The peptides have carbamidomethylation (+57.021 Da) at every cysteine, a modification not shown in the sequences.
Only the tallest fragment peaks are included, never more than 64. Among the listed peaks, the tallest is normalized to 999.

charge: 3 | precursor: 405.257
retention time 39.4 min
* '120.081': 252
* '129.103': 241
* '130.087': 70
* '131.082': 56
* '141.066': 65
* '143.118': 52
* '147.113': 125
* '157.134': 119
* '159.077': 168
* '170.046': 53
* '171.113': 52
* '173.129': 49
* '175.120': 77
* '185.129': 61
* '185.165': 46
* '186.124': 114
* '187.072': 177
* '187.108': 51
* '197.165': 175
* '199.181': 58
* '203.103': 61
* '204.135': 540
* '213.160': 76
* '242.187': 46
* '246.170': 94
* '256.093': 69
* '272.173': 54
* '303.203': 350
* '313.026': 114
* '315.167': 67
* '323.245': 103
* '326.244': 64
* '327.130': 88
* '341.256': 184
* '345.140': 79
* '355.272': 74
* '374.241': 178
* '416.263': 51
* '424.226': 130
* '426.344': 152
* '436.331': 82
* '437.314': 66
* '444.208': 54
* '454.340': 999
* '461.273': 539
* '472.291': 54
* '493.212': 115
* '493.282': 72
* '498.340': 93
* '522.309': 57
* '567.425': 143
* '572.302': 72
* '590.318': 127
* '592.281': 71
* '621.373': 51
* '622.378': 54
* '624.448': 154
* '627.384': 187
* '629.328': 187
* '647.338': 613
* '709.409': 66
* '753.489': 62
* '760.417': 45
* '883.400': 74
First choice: KLVLLGESAVGK
Certainty: confident, 99%
Calculated mass: 1212.7442 Da | Explained intensity: 71% | Neutral mass: 1212.749 Da | Residues the ladder does not order: K1-L2
Peak labels:
  129.103 y1-H2O
  130.087 y1-NH3
  131.082 int(SA-CO)
  141.066 int(SA-H2O)
  143.118 int(LG-CO)
  147.113 y1
  159.077 int(SA)
  171.113 int(LG)
  185.165 int(LV-CO)
  186.124 y2-H2O
  187.072 int(GE)
  187.108 y2-NH3
  204.135 y2
  213.160 int(LV)
  242.187 b2
  303.203 y3
  315.167 y7-H2O++
  323.245 b3-H2O
  326.244 int(LVL)
  341.256 b3
  345.140 int(GESA)
  374.241 y4
  426.344 a4
  436.331 b4-H2O
  437.314 b4-NH3
  454.340 b4
  461.273 y5
  567.425 b5
  572.302 y6-H2O
  590.318 y6
  624.448 b6
  629.328 y7-H2O
  647.338 y7
  753.489 b7
  760.417 y8

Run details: This sample is of Homo sapiens origin. Peptide fragmentation: HCD.